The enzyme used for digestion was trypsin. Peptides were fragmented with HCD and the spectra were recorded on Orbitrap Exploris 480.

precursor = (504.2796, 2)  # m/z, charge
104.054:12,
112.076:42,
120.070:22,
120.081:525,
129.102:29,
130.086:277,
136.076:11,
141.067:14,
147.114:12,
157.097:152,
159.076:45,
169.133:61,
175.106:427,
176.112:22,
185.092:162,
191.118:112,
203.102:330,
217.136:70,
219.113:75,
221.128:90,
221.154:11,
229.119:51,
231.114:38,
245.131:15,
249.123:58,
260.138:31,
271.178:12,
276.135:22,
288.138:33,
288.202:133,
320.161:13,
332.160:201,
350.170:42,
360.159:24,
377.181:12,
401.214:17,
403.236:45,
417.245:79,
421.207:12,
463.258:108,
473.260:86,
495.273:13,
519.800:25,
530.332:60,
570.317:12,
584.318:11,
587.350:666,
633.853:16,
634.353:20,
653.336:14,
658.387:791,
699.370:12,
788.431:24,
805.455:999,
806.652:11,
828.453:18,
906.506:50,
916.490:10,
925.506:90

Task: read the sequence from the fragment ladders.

Charge 2+ and m/z 504.2796 put the neutral mass of the precursor at 1006.545 Da.

The y series goes from the C-terminus, and its starting value is water plus a proton (19.018):
y2 288.202: +269.184 = perhaps L/I + R (order unknown)
y3 417.245: +129.043 = E
y4 530.332: +113.087 = L/I
y5 587.350: +57.018 = G
y6 658.387: +71.037 = A
y7 805.455: +147.068 = F
y8 906.506: +101.051 = T
Final y -> MH+: 101.05 = T

b ladder from the N-terminus, baseline proton = 1.007:
b2 203.102: +202.095 = perhaps A + M, or T + T (order unknown)
b3 350.170: +147.068 = F
b4 421.207: +71.037 = A

Putting the steps together: TTFAGLE[269.184]. This is not a full sequence. Read L as L or I.

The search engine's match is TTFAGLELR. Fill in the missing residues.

269.184: LR, 269.185 by calculation
Total: 1006.545 Da calculated, 1006.545 Da from the precursor.

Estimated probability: 0.99
Annotation: 120.081 F immonium, 175.106 a(2), 185.092 b(2)-H2O, 191.118 int. FA-CO, 203.102 b(2), 219.113 int. FA, 221.128 int. TF-CO, 231.114 int. TF-H2O, 249.123 int. TF, 271.178 y(2)-NH3, 276.135 int. FAG, 288.202 y(2), 320.161 int. TFA, 332.160 b(3)-H2O, 350.170 b(3), 377.181 int. TFAG, 403.236 y(7)^2, 417.245 y(3), 421.207 b(4), 495.273 prec-H2O^2, 530.332 y(4), 570.317 y(5)-NH3, 587.350 y(5), 658.387 y(6), 788.431 y(7)-NH3, 805.455 y(7), 906.506 y(8)